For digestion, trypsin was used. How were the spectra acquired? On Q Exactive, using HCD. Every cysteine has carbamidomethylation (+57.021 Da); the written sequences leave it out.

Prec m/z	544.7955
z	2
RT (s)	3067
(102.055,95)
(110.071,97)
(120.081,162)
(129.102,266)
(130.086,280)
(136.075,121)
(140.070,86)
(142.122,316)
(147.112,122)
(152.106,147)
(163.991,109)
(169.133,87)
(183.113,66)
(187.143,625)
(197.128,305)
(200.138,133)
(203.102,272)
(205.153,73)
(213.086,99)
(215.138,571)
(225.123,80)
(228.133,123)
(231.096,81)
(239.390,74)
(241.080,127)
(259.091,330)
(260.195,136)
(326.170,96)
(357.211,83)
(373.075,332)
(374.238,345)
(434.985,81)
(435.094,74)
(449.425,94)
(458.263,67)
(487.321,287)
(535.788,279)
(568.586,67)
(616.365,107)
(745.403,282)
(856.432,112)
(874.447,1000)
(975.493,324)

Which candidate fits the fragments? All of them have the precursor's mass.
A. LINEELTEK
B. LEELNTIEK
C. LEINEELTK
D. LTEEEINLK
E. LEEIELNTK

Choice D (LTEEEINLK). Ion matches (b and y): 2 for A, 2 for B, 2 for C, 9 for D and 2 for E.

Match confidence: secure
Peak labels:
102.055 immonium E
129.102 y1-H2O
130.086 y1-NH3
147.112 y1
187.143 a2
197.128 b2-H2O
200.138 int(IN-CO)
203.102 int(TE-CO)
213.086 int(TE-H2O)
215.138 b2
228.133 int(IN)
231.096 int(TE)
241.080 int(EE-H2O)
259.091 int(EE)
260.195 y2
326.170 b3-H2O
357.211 y3-NH3
374.238 y3
487.321 y4
535.788 prec-H2O++
616.365 y5
745.403 y6
856.432 y7-H2O
874.447 y7
975.493 y8